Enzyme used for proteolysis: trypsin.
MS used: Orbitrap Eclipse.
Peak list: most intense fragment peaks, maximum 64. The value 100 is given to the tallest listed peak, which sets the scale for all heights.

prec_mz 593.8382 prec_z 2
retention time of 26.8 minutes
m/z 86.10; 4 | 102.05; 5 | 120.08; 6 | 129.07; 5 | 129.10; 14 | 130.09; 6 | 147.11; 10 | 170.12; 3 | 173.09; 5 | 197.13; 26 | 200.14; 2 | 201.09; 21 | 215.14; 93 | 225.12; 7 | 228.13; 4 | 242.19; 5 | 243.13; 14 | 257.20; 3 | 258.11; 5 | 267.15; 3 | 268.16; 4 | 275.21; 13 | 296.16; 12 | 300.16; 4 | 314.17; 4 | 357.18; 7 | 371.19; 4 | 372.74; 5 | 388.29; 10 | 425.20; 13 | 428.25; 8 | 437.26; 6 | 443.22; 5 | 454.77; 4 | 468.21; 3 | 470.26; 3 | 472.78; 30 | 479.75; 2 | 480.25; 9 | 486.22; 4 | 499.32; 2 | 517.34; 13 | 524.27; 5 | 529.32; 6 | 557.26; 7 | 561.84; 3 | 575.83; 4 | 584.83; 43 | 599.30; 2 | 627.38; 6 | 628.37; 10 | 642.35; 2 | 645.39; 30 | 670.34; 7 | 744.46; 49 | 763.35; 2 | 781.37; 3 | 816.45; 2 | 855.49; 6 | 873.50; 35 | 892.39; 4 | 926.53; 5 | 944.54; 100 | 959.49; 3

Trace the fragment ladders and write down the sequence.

Taking the precursor at m/z 593.8382 with its charge of 2+, we get a neutral mass of 1185.662 Da.

y ladder, starting at 19.018 for water plus a proton, read from the C-terminus:
y1 147.11: +128.09 = K
y2 275.21: +128.10 = K
y3 388.29: +113.08 = L/I
y4 517.34: +129.05 = E
y5 645.39: +128.05 = Q
y6 744.46: +99.07 = V
y7 873.50: +129.04 = E
y8 944.54: +71.04 = A
What is left from the last y ion to MH+: 242.13 = maybe E + L/I, or K + N; order not shown

The b ions, taken from the N-terminus, build up from a proton (1.007):
b2 243.13: +242.12 = maybe E + L/I, or K + N; order not shown
b3 314.17: +71.04 = A
b4 443.22: +129.05 = E
b6 670.34: +227.12 = maybe A + R, or L/I + N, or Q + V; order not shown

Partial sequence: <gap 242.12>AEVQELKK. Any L could be I.

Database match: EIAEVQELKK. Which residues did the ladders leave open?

242.12 = EI (calculated 242.127)
The peptide's calculated mass is 1185.661 Da.

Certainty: 0.99
Ions assigned: 147.11 = y1, 275.21 = y2, 388.29 = y3, 517.34 = y4, 645.39 = y5, 744.46 = y6, 372.74 = y6²⁺, 873.50 = y7, 437.26 = y7²⁺, 944.54 = y8, 472.78 = y8²⁺, 529.32 = y9²⁺, 243.13 = b2, 314.17 = b3, 443.22 = b4, 670.34 = b6, 129.10 = y1-H2O, 130.09 = y1-NH3, 257.20 = y2-H2O, 499.32 = y4-H2O, 627.38 = y5-H2O, 628.37 = y5-NH3, 855.49 = y7-H2O, 428.25 = y7-H2O²⁺, 926.53 = y8-H2O, 225.12 = b2-H2O, 296.16 = b3-H2O, 425.20 = b4-H2O, 524.27 = b5-H2O, 781.37 = b7-H2O, 102.05 = a1, 215.14 = a2, 642.35 = a6, 584.83 = prec-H2O²⁺, 173.09 = internal AE-CO, 200.14 = internal VQ-CO, 201.09 = internal AE, 228.13 = internal VQ, 242.19 = internal LK, 258.11 = internal QE, 300.16 = internal AEV, 357.18 = internal EVQ, 371.19 = internal QEL, 470.26 = internal VQEL, 486.22 = internal EVQE, 86.10 = immonium L/I